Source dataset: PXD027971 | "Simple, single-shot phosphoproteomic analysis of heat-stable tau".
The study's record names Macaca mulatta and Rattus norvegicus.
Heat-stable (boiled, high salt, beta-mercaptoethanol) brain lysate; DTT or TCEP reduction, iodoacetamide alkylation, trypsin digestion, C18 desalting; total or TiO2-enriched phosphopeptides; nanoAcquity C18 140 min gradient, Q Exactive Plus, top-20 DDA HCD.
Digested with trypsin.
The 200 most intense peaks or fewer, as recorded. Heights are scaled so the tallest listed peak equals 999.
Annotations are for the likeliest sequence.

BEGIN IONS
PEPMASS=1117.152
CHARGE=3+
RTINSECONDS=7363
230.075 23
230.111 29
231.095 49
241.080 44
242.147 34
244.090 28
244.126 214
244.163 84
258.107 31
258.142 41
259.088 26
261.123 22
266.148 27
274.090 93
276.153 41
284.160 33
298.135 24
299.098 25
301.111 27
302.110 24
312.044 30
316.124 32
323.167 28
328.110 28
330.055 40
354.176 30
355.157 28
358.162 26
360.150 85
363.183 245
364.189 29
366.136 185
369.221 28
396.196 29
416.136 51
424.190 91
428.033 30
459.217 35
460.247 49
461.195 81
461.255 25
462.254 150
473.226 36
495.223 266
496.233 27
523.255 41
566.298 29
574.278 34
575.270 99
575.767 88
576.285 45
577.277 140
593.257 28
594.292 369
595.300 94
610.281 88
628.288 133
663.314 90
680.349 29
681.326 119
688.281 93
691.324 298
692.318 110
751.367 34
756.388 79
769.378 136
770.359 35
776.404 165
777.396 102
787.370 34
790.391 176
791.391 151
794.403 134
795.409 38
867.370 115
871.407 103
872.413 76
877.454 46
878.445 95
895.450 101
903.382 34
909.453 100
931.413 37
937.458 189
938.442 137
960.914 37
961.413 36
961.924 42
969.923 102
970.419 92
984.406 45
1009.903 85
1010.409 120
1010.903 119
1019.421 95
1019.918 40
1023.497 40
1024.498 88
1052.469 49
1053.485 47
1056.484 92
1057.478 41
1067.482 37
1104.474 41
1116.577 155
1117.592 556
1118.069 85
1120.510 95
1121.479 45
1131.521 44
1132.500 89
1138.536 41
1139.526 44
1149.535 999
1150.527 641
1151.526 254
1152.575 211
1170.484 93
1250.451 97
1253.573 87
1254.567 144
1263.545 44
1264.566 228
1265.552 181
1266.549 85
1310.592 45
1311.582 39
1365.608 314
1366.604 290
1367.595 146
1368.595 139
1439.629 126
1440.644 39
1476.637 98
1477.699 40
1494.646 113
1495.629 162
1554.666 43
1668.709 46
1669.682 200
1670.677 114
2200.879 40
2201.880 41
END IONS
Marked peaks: 230.075 -> int. ND; 230.111 -> b3; 231.095 -> int. TQ(+0.98); 244.090 -> int. GAD; 258.142 -> y2-H2O; 276.153 -> y2; 301.111 -> int. DGGA; 302.110 -> int. DW; 328.110 -> int. DPD; 360.150 -> int. PDF; 363.183 -> y3; 364.189 -> y3 isotope; 396.196 -> a5; 424.190 -> b5; 459.217 -> int. PDFV; 462.254 -> y4; 495.223 -> b6; 566.298 -> a7; 575.270 -> y10++; 575.767 -> y10++ isotope; 576.285 -> b7-H2O; 577.277 -> y5; 594.292 -> b7; 595.300 -> b7 isotope; 663.314 -> b8-H2O; 681.326 -> b8; 691.324 -> y6; 776.404 -> b9-H2O; 790.391 -> y7; 791.391 -> y7 isotope; 794.403 -> b9; 795.409 -> b9 isotope; 877.454 -> b10-H2O; 895.450 -> b10; 937.458 -> y8; 984.406 -> b20-NH3++; 1024.498 -> b11; 1052.469 -> y9; 1131.521 -> y10-H2O; 1132.500 -> y10-NH3; 1139.526 -> b12; 1149.535 -> y10; 1254.567 -> b13; 1264.566 -> y11; 1365.608 -> y12; 1366.604 -> y12 isotope; 1367.595 -> y12 2nd isotope; 1368.595 -> y12 3rd isotope; 1439.629 -> b16; 1440.644 -> b16 isotope; 1476.637 -> y13-H2O; 1494.646 -> y13; 1554.666 -> b17; 1669.682 -> b18; 1670.677 -> b18 isotope; 2200.879 -> b22; 2201.880 -> b22 isotope
Leading candidate: ASAGHAVSITQ(+0.98)DDGGADDWETDPDFVNDVSEK
Confidence in the match: 0.55
Runners-up: ASAGHAVSITQDDGGADDWETDPDFVNDVSEK as its M+1 isotope (0.40)
A deamidated peptide is hard to tell from a heavier isotope of the unmodified one.
Protein match: Src substrate cortactin (Cttn, Q66HL2) | Protein's organism: Rattus norvegicus | Measured neutral mass: 3348.434 Da